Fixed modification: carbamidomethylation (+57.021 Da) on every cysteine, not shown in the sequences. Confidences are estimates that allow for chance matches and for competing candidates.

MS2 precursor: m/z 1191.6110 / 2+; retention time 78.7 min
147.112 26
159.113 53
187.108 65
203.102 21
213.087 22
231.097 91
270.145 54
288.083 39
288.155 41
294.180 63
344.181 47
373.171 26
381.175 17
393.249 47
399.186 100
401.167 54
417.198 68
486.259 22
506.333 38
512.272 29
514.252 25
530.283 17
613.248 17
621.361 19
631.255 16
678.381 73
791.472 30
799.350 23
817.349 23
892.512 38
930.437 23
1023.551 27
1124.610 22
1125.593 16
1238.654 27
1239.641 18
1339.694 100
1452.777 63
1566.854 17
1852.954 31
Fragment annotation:
ion	m/z
y(1)	147.112
a(2)	159.113
b(2)	187.108
internal TE-CO	203.102
internal TE-H2O	213.087
internal TE	231.097
b(3)-H2O	270.145
internal N(deam)GD	288.083
b(3)	288.155
y(2)	294.180
internal TEL	344.181
y(3)	393.249
b(4)-H2O	399.186
internal LN(deam)GD	401.167
b(4)	417.198
y(4)	506.333
b(5)-H2O	512.272
b(5)	530.283
y(5)	621.361
y(6)	678.381
y(7)	791.472
b(8)-H2O	799.350
b(8)	817.349
y(8)	892.512
b(9)	930.437
y(9)	1023.551
y(10)	1124.610
y(11)	1238.654
y(12)	1339.694
y(13)	1452.777
y(17)	1852.954
Putative IDs: {"SVTELN(deam)GDIITNTMTLGDIVFK": 0.95}
Mods: deamidation on N6; Molecular formula: C104H172N24O37S; Precursor mass error: +1.6 ppm; Neutral mass: 2381.207 Da

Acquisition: organism=Homo sapiens. Experimental condition: run type: fraction series; material: kidney cortex biopsy, pooled; fraction: gel slice 23. The proteins were cleaved with trypsin. The data come from Q Exactive HF.